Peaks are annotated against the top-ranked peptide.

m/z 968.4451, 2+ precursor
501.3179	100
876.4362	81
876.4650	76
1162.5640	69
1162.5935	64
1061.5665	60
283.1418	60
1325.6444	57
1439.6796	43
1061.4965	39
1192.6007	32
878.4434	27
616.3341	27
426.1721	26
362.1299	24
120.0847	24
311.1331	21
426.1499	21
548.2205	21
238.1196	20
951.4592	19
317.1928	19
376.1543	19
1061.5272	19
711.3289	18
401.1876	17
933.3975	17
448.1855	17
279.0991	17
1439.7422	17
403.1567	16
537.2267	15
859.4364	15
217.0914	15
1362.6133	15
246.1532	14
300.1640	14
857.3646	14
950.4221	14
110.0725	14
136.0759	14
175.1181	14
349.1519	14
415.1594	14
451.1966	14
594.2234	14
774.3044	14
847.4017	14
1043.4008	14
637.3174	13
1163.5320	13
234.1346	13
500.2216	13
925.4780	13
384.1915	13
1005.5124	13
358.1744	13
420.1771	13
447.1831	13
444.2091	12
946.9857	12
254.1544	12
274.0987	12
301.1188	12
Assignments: [(175.1181, "y1 +R"), (246.1532, "y2 +A"), (317.1928, "y3 +A"), (501.3179, "y5 +AL"), (616.3341, "y6 +D"), (876.4650, "y8 +PY"), (1061.5272, "y10 +GQ"), (1162.5935, "y11 +T"), (1325.6444, "y12 +Y"), (1439.6796, "y13 +N"), (311.1331, "b2 +FY"), (426.1721, "b3 +D"), (774.3044, "b6 +ANY"), (300.1640, "y3-NH3"), (859.4364, "y8-NH3"), (594.2234, "b5-NH3"), (1043.4008, "b9-NH3"), (283.1418, "a2"), (349.1519, "int. ANY"), (447.1831, "int. PYDA"), (136.0759, "imm. Y")]
Best match: FYDANYTGQPYDALAAR, probability 0.99
Elemental formula: C88H122N22O28
Monoisotopic mass: 1934.8799 Da
Mass error: -2.2 ppm
Intensity explained: 43%
Bond coverage: 12 of 16
Protein match: Microtubule-associated protein RP/EB family member 1 (TASK_LOCUS5450, A0A158R8H0)
Residues: 118-134
Residues the ladder does not order: F1-Y2, G8-Q9, P10-Y11, A13-L14

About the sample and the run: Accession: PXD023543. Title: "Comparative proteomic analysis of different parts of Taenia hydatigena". Sample: Taenia hydatigena. The study compares the proteomes of two parts of the larval cyst (Cysticercus tenuicollis) of the canine tapeworm Taenia hydatigena: the scolex (CS) and the cyst without the scolex (CWS). The cysts were collected from the mesentery of slaughtered sheep and profiled by label-free LC-MS/MS, with selected proteins validated by Western blotting. The peptides result from digestion with trypsin. Which instrument? TripleTOF 5600.